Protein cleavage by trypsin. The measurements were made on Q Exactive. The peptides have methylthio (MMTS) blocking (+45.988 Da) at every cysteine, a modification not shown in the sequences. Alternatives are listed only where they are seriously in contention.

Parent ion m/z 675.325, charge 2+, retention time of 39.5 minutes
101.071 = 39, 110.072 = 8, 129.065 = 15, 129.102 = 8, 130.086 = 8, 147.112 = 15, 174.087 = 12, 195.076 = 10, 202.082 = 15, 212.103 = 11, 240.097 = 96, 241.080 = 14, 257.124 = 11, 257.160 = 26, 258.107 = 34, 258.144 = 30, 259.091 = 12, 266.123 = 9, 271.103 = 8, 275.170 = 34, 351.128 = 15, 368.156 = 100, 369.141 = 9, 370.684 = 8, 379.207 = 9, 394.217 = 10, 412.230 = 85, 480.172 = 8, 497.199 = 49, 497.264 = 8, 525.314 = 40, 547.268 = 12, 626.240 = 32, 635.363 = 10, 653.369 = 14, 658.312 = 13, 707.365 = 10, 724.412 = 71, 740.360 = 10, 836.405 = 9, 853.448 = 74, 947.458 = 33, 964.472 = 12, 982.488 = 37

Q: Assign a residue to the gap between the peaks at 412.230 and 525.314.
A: The separation is 113.084, consistent with leucine or isoleucine (L/I) at residue mass 113.084.

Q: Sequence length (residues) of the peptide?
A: Its length is 11 residues.

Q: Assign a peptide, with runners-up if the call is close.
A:
  [-17.0265]-QQQEEAQLHQK 99%

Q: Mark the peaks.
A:
| m/z | ion |
|---|---|
| 101.071 | Imm-Q |
| 110.072 | Imm-H |
| 129.102 | y1-H2O |
| 130.086 | y1-NH3 |
| 147.112 | y1 |
| 212.103 | a2 |
| 240.097 | b2 |
| 241.080 | int(EE-H2O) |
| 257.124 | int(QQ) |
| 257.160 | y2-H2O |
| 258.107 | int(QE) |
| 258.144 | y2-NH3 |
| 259.091 | int(EE) |
| 266.123 | int(HQ) |
| 275.170 | y2 |
| 351.128 | b3-NH3 |
| 368.156 | b3 |
| 379.207 | int(QLH) |
| 394.217 | y3-H2O |
| 412.230 | y3 |
| 480.172 | b4-NH3 |
| 497.199 | b4 |
| 525.314 | y4 |
| 547.268 | y9-NH3²⁺ |
| 626.240 | b5 |
| 653.369 | y5 |
| 724.412 | y6 |
| 853.448 | y7 |
| 964.472 | y8-H2O |
| 982.488 | y8 |